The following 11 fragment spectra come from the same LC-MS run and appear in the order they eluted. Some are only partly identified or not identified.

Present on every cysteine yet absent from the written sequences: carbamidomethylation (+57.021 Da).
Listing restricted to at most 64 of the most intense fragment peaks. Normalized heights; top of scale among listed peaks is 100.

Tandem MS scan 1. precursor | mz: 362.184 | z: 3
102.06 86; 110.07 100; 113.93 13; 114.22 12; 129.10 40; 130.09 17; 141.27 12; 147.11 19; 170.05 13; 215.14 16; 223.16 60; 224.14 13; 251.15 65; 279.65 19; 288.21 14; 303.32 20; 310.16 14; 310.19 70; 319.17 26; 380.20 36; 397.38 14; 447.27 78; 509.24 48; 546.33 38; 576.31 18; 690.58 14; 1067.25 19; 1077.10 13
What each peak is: 102.06 [imm. E], 110.07 [imm. H], 129.10 [y_1-H2O], 130.09 [y_1-NH3], 147.11 [y_1], 223.16 [a_2], 224.14 [y_4++], 251.15 [b_2], 279.65 [y_5-H2O++], 380.20 [b_3], 447.27 [y_4], 509.24 [b_4], 576.31 [y_5]
Best candidate: HIEEEGSRK - 99%
Monoisotopic mass: 1083.5309 Da
Cleavages seen: 5 of 8
Specificity: one end was not made by the enzyme

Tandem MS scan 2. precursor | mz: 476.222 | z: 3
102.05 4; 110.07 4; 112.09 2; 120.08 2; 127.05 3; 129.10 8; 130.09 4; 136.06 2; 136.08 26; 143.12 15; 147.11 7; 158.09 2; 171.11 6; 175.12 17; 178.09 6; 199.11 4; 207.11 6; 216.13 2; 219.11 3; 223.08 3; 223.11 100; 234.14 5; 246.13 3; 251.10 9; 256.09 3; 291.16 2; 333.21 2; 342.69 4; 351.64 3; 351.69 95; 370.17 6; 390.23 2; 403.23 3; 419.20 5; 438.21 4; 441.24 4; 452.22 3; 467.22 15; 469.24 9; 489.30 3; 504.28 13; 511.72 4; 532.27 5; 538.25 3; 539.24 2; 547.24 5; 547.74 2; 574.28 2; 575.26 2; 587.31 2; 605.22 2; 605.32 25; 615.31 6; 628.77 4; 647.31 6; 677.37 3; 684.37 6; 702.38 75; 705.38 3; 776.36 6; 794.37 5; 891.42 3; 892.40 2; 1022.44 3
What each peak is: 102.05 [imm. E], 110.07 [imm. H], 120.08 [imm. F], 129.10 [y_1-H2O], 130.09 [y_1-NH3], 136.08 [imm. Y], 143.12 [a_2], 147.11 [y_1], 171.11 [b_2], 438.21 [y_4], 511.72 [y_9++], 547.24 [y_10++], 575.26 [y_5], 628.77 [y_11++], 1022.44 [y_9]
Best candidate: AVYAGENFHHGD[-18.0106]K - 35%

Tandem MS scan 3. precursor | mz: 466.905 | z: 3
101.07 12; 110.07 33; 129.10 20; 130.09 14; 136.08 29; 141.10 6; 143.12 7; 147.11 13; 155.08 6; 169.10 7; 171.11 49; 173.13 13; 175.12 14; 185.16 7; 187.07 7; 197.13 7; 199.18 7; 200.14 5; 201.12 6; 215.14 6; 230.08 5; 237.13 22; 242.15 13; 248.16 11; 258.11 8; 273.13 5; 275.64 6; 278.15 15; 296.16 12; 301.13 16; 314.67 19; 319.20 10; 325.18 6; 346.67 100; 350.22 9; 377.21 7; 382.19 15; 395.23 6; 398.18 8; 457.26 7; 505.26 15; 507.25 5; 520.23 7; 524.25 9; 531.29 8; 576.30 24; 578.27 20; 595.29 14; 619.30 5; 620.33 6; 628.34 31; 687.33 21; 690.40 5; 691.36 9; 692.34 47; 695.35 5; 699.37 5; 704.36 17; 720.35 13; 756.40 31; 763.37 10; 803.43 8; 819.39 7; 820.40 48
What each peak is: 101.07 [imm. Q], 110.07 [imm. H], 129.10 [y_1-H2O], 130.09 [y_1-NH3], 136.08 [imm. Y], 147.11 [y_1], 248.16 [y_2], 258.11 [internal-AGE], 273.13 [a_2], 278.15 [internal-PPT-H2O], 296.16 [internal-PPT], 301.13 [b_2], 319.20 [y_3], 395.23 [internal-PPTV], 398.18 [b_3], 505.26 [y_5], 576.30 [y_6], 578.27 [b_5-H2O], 687.33 [y_7-NH3], 695.35 [b_6], 704.36 [y_7], 803.43 [y_8]
Best candidate: HYPPTVQAGEATK - 99%
Monoisotopic mass: 1397.6939 Da
Cleavages seen: 9 of 12
Specificity: one end was not made by the enzyme

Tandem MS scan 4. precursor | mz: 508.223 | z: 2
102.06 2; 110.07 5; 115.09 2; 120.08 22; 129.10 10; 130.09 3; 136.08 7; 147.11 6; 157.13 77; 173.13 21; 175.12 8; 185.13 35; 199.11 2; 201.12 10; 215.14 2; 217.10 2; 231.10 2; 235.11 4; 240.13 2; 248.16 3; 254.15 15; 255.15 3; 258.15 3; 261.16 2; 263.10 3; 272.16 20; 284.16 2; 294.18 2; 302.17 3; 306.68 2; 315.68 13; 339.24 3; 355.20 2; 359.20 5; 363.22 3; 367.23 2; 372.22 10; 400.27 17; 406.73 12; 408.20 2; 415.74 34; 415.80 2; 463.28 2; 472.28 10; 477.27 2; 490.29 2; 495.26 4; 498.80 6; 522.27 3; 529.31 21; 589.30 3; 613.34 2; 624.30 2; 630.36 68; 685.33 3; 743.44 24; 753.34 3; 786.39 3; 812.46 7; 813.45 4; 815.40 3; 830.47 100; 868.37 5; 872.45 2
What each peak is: 102.06 [imm. E], 120.08 [imm. F], 129.10 [y_1-H2O], 130.09 [y_1-NH3], 136.08 [imm. Y], 147.11 [y_1], 235.11 [a_2], 258.15 [y_2-NH3], 263.10 [b_2], 495.26 [y_4], 624.30 [y_5], 753.34 [y_6], 868.37 [y_7]
Best candidate: FDEEGYQK - 90%
Monoisotopic mass: 1014.4294 Da
Cleavages seen: 5 of 7
Specificity: one end was not made by the enzyme

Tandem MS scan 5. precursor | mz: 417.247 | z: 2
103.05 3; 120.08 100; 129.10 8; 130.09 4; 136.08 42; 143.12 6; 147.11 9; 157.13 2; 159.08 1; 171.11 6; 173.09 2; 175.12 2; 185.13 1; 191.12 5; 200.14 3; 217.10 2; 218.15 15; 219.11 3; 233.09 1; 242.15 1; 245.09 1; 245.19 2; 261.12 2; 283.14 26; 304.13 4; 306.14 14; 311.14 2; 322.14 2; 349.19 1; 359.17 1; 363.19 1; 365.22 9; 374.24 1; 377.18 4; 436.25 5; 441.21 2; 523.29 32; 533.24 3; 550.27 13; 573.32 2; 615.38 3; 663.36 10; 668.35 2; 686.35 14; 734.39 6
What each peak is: 120.08 [imm. F], 129.10 [y_1-H2O], 130.09 [y_1-NH3], 147.11 [y_1], 191.12 [a_2], 200.14 [y_2-H2O], 218.15 [y_2], 219.11 [b_2], 374.24 [y_4], 615.38 [y_6]
Best candidate: AFLQVGAK - 55%

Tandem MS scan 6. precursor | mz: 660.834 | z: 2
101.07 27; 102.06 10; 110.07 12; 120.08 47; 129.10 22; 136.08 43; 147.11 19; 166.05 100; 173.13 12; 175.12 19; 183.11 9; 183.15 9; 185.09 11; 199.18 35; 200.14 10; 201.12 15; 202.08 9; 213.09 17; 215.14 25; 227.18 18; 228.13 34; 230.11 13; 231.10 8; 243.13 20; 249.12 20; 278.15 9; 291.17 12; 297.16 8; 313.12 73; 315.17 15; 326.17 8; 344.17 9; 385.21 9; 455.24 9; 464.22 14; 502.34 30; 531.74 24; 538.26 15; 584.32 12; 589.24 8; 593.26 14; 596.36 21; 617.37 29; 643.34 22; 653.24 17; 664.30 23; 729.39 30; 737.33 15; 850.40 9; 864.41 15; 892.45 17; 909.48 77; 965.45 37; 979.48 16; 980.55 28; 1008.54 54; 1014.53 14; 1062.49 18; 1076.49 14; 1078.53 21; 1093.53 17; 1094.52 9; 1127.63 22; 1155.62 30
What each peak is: 101.07 [imm. Q], 102.06 [imm. E], 120.08 [imm. F], 166.05 [y_1], 215.14 [a_2], 243.13 [b_2], 249.12 [y_2-CH4SO], 313.12 [y_2], 326.17 [internal-PVE], 455.24 [b_8++], 584.32 [b_5], 892.45 [b_8-NH3], 909.48 [b_8], 980.55 [a_9], 1008.54 [b_9], 1014.53 [y_9-CH4SO], 1078.53 [y_9], 1155.62 [b_10]
Best candidate: IEGQRPVEVFM[+15.9949] - 99%
Monoisotopic mass: 1319.6544 Da
Cleavages seen: 5 of 10
Specificity: one end was not made by the enzyme

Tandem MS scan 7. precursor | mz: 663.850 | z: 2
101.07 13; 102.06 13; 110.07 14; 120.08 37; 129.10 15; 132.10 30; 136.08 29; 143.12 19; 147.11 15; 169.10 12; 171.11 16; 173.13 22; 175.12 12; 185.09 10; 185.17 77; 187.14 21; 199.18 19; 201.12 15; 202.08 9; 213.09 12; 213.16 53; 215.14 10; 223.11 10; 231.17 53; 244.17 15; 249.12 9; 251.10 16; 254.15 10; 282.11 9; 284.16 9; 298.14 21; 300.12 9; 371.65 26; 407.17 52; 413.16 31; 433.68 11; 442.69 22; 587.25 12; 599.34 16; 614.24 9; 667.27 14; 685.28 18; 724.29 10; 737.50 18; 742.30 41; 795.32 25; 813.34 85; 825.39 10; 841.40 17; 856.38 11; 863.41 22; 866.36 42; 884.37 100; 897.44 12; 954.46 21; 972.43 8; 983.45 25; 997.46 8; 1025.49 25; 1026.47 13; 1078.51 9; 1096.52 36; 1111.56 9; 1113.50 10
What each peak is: 102.06 [imm. E], 132.10 [y_1], 185.17 [a_2], 202.08 [internal-GSG], 213.16 [b_2], 231.17 [y_2], 298.14 [internal-PAE], 413.16 [internal-PAED], 897.44 [b_10], 1025.49 [b_12], 1078.51 [b_13-H2O], 1096.52 [b_13]
Best candidate: IVPAEDGSGAGAAVI - 90%
Monoisotopic mass: 1325.6827 Da
Cleavages seen: 5 of 14
Specificity: one end was not made by the enzyme

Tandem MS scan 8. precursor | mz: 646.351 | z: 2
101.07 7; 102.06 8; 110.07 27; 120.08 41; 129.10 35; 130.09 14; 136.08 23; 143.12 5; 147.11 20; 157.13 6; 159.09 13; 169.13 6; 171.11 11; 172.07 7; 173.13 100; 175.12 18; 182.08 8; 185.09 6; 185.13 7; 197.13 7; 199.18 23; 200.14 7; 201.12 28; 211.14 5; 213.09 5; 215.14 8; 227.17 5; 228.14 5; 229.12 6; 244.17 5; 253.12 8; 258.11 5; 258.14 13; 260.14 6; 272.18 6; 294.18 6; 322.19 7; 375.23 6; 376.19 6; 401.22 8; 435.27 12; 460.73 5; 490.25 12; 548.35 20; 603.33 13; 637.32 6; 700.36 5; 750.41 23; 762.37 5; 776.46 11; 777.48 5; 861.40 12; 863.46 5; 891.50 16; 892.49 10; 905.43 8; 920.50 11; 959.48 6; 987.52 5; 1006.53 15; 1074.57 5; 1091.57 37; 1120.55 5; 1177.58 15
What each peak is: 102.06 [imm. E], 120.08 [imm. F], 129.10 [y_1-H2O], 130.09 [y_1-NH3], 143.12 [internal-IG-CO], 147.11 [y_1], 171.11 [internal-IG], 172.07 [internal-GN], 173.13 [a_2], 201.12 [b_2], 229.12 [internal-ID], 258.14 [b_3], 375.23 [y_3], 376.19 [internal-FID], 490.25 [y_4], 603.33 [y_5], 750.41 [y_6], 920.50 [y_8], 1091.57 [y_10]
Best candidate: SIGNGLFIDVEK - 99%
Monoisotopic mass: 1290.6820 Da
Cleavages seen: 8 of 11
Specificity: one end was not made by the enzyme

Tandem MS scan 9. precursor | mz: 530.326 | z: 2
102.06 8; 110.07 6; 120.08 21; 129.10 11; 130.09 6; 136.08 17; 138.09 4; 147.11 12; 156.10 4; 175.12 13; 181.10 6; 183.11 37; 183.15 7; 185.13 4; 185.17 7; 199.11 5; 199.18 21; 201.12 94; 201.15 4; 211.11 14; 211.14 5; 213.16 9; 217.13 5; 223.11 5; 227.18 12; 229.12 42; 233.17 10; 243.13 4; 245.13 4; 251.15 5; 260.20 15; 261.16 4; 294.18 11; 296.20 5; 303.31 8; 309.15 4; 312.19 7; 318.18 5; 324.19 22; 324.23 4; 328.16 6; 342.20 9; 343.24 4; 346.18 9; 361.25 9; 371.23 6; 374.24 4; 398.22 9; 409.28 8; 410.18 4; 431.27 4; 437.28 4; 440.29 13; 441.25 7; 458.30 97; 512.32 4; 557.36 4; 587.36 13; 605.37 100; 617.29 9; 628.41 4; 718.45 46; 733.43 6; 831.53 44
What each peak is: 102.06 [a_1], 120.08 [imm. F], 129.10 [y_1-H2O], 130.09 [y_1-NH3], 147.11 [y_1], 181.10 [internal-PT-H2O], 185.17 [internal-VL-CO], 199.11 [internal-PT], 199.18 [internal-LL-CO], 201.12 [a_2], 211.11 [b_2-H2O], 213.16 [internal-VL], 217.13 [internal-FP-CO], 227.18 [internal-LL], 229.12 [b_2], 233.17 [internal-LF-CO], 245.13 [internal-FP], 260.20 [y_2], 261.16 [internal-LF], 294.18 [y_5-H2O++], 312.19 [internal-PTL], 324.19 [b_3-H2O], 328.16 [internal-FPT-H2O], 342.20 [b_3], 343.24 [y_3-H2O], 346.18 [internal-FPT], 361.25 [y_3], 437.28 [b_4-H2O], 440.29 [y_4-H2O], 458.30 [y_4], 587.36 [y_5-H2O], 605.37 [y_5], 718.45 [y_6], 831.53 [y_7]
Best candidate: EVLLFPTLK - 99%
Monoisotopic mass: 1058.6376 Da
Cleavages seen: 7 of 8

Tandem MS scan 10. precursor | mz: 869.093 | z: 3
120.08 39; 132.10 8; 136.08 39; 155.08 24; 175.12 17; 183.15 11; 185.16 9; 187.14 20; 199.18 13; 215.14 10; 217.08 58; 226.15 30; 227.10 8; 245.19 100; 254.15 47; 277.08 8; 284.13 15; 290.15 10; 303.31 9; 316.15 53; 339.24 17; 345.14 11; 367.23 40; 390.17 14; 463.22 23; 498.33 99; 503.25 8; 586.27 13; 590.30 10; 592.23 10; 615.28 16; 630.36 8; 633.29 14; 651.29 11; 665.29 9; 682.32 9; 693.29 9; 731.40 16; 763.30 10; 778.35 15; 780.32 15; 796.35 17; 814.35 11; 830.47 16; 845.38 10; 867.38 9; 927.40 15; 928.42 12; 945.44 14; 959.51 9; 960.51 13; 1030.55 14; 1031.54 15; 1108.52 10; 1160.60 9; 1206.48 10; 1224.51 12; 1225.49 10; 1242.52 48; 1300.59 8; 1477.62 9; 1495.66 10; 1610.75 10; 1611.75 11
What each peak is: 120.08 [imm. F], 136.08 [imm. Y], 155.08 [b_2-H2O], 175.12 [y_1], 290.15 [y_2], 630.36 [y_5], 731.40 [y_6], 830.47 [y_7], 928.42 [b_9-NH3], 945.44 [b_9], 959.51 [y_8], 1030.55 [y_9], 1031.54 [y_9 iso1]
Best candidate: ATLHYNGSTPADAFEAEVTNILDR - 90%
Monoisotopic mass: 2604.2456 Da
Cleavages seen: 8 of 23
Specificity: one end was not made by the enzyme

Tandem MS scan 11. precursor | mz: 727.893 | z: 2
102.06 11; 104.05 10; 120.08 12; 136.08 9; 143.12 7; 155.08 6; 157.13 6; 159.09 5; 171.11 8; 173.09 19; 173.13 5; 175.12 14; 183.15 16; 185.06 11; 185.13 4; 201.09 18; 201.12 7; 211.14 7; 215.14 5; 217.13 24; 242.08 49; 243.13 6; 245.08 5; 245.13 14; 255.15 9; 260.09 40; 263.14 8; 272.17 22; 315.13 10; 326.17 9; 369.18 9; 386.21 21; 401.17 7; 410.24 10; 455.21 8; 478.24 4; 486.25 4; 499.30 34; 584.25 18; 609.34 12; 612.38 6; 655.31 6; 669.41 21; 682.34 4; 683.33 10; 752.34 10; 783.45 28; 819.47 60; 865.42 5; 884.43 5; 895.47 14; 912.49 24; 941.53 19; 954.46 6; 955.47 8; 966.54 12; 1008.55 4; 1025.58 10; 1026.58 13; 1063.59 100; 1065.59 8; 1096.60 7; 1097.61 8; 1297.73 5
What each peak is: 143.12 [a_2], 171.11 [b_2], 401.17 [b_4], 941.53 [y_8]
Best candidate: GLDDIPQLLDDIK - 40%

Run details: Digested with trypsin. Ion dissociation was performed by HCD.